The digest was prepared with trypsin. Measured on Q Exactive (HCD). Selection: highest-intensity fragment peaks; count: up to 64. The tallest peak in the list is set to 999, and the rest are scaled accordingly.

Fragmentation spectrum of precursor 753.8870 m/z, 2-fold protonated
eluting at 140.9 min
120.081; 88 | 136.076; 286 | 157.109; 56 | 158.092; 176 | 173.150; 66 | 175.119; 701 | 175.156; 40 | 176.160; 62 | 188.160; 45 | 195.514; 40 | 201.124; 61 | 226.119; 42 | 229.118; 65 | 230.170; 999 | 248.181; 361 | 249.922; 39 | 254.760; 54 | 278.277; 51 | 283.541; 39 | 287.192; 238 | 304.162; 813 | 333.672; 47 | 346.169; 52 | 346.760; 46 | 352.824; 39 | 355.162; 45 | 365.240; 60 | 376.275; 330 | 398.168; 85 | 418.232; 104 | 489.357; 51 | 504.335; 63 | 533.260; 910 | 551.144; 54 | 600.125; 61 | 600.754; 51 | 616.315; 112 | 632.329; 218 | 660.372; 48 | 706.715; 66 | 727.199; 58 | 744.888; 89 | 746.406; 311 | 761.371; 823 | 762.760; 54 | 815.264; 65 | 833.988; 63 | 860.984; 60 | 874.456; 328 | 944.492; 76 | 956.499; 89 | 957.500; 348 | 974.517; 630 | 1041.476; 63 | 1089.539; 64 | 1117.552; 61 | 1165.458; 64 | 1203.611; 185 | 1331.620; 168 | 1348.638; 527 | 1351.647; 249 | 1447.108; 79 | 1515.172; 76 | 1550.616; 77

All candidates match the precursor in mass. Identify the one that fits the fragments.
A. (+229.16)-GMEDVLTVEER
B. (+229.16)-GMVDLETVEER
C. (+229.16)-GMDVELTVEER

C

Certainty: 99%
Ions assigned: 157.109 y1-H2O | 158.092 y1-NH3 | 175.119 y1 | 201.124 internal TV | 229.118 internal VE | 230.170 tag ion | 287.192 b1 | 304.162 y2 | 418.232 b2 | 533.260 b3 | 632.329 b4 | 744.888 parent-H2O++ | 746.406 y6 | 761.371 b5 | 874.456 b6 | 956.499 y8-H2O | 957.500 b7-H2O | 974.517 y8 | 1089.539 y9 | 1203.611 b9